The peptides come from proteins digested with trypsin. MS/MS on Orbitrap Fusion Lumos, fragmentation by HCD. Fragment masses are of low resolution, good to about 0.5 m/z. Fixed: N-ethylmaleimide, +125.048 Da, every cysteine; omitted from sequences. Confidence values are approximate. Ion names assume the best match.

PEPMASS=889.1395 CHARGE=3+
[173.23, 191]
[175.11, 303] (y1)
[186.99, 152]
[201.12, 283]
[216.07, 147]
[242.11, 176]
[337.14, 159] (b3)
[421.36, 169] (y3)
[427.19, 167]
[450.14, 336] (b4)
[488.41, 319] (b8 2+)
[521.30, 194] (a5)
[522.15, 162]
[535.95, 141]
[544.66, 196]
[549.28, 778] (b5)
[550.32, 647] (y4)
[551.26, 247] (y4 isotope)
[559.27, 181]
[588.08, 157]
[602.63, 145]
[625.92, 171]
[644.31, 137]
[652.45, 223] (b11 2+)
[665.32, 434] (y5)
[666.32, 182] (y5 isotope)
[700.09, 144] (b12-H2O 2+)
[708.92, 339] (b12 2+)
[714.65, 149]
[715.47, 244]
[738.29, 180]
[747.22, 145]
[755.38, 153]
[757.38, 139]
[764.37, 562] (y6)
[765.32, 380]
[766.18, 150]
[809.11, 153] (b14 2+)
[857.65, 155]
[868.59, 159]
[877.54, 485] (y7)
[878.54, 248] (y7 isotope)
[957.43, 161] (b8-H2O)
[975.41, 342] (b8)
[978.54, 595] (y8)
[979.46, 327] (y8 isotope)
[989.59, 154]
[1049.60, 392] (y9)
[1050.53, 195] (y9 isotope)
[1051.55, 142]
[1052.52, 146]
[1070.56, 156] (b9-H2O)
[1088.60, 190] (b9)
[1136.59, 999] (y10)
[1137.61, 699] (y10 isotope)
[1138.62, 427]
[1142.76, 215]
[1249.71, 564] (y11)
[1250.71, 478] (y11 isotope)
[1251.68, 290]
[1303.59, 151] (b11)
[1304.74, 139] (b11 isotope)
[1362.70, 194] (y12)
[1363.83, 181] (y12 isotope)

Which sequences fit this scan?
* AQHIVPCTISQLLSATLVDEVFR (0.99)

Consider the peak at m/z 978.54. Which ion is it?
Ion: y8. m/z: 978.54. Corresponds to the last 8 residues (TLVDEVFR), charge 1+.